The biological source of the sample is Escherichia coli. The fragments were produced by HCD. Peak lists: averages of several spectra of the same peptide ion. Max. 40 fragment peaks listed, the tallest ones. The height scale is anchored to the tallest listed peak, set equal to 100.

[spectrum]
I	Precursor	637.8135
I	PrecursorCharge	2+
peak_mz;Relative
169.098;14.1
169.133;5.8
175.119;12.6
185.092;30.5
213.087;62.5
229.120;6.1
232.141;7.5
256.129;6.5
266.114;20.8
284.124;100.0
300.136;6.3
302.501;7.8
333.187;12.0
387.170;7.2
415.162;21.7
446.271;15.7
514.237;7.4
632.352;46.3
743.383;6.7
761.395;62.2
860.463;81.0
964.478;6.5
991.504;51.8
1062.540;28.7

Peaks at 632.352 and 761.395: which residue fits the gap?
The spacing of 129.043 matches glutamate (E), whose residue mass is 129.043.

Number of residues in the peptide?
The peptide is 11 residues long.

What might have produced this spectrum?
1. DPAMVEWLTGR	99%

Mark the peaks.
- 175.12: y_1
- 232.14: y_2
- 333.19: y_3
- 446.27: y_4
- 632.35: y_5
- 761.40: y_6
- 860.46: y_7
- 991.50: y_8
- 1062.54: y_9
- 213.09: b_2
- 284.12: b_3
- 415.16: b_4
- 514.24: b_5
- 743.38: y_6-H2O
- 266.11: b_3-H2O
- 185.09: a_2
- 256.13: a_3
- 387.17: a_4
- 169.10: internal-PA
- 229.12: internal-VE
- 300.14: internal-PAM